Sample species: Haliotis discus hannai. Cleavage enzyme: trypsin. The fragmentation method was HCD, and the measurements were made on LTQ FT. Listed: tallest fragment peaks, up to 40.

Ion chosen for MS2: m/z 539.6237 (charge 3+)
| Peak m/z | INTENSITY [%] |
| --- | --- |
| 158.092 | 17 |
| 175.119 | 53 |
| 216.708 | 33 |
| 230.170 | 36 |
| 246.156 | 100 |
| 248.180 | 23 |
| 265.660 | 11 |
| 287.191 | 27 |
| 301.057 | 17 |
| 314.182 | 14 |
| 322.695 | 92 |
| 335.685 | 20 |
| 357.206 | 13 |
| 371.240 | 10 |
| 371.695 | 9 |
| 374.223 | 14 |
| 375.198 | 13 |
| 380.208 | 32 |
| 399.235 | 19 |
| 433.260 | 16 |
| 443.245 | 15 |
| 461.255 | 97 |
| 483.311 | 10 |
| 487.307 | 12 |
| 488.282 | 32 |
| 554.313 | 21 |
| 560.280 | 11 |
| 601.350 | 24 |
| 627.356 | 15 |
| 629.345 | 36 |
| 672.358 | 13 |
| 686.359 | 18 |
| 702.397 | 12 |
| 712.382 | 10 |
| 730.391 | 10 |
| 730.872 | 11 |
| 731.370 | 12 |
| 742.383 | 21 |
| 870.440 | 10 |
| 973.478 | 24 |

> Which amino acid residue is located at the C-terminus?
Arginine, symbol R.

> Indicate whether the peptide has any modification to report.
Yes, this peptide has a TMT 6/10/11-plex tag on the N-terminus and deamidation on N8.

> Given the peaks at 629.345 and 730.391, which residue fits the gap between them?
Subtraction gives 101.046, which matches the residue mass of threonine (T) (101.048).

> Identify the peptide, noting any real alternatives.
[+229.1629]-GSSPATQN[+0.9840]RLEAR (very strong, 99%)

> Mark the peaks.
y1-NH3 158.092
y1 175.119
whole tag 230.170
y2 246.156
b1 287.191
y5-NH3++ 314.182
y5++ 322.695
y6-NH3++ 371.695
b2 374.223
y3 375.198
y6++ 380.208
int(RLE) 399.235
a3 433.260
b3-H2O 443.245
b3 461.255
y4 488.282
a5 601.350
y5-NH3 627.356
b5 629.345
b11++ 686.359
a6 702.397
b6-H2O 712.382
b6 730.391
y6-NH3 742.383
y7-NH3 870.440
b8 973.478

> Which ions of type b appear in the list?
b1, b2, b3, b5, b6, b8 and b11.

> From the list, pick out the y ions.
y1, y2, y3, y4, y5 and y6.

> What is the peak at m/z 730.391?
At m/z 730.391 the ion is b6, which denotes the first 6 residues (GSSPAT), charge 1+.